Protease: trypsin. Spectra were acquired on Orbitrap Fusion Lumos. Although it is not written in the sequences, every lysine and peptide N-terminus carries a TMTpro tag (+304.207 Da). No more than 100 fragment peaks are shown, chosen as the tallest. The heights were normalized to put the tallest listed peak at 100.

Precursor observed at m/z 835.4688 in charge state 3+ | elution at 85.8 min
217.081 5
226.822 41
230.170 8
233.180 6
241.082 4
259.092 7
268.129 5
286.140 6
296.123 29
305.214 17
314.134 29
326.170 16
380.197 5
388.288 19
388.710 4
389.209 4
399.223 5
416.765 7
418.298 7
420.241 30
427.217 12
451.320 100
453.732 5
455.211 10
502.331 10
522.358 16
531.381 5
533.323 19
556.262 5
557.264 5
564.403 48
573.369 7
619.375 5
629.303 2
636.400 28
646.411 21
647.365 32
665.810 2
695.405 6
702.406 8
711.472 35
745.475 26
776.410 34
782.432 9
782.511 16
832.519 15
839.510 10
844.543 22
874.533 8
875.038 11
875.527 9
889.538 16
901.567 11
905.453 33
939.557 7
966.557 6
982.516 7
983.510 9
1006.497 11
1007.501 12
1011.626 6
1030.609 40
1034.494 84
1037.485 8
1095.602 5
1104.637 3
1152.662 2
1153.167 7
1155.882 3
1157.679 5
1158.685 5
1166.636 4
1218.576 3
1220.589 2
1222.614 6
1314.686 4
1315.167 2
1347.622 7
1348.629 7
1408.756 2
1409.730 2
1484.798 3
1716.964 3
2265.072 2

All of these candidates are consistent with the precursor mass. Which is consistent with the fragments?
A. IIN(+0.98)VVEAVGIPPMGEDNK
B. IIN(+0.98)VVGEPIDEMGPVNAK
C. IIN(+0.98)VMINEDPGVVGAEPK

B fits best.

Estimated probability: 99%
Identified fragments: y1 at 451.320 | y2 at 522.358 | y3 at 636.400 | y5 at 832.519 | y5 2+ at 416.765 | y6 at 889.538 | b1 at 418.298 | b2 at 531.381 | b3 at 646.411 | b4 at 745.475 | b5 at 844.543 | b6 at 901.567 | b7 at 1030.609 | b11 at 1484.798 | y3-NH3 at 619.375 | internal VGE-H2O at 268.129 | internal VGE at 286.140 | internal PID at 326.170 | internal EPID at 455.211 | intact tag at 305.214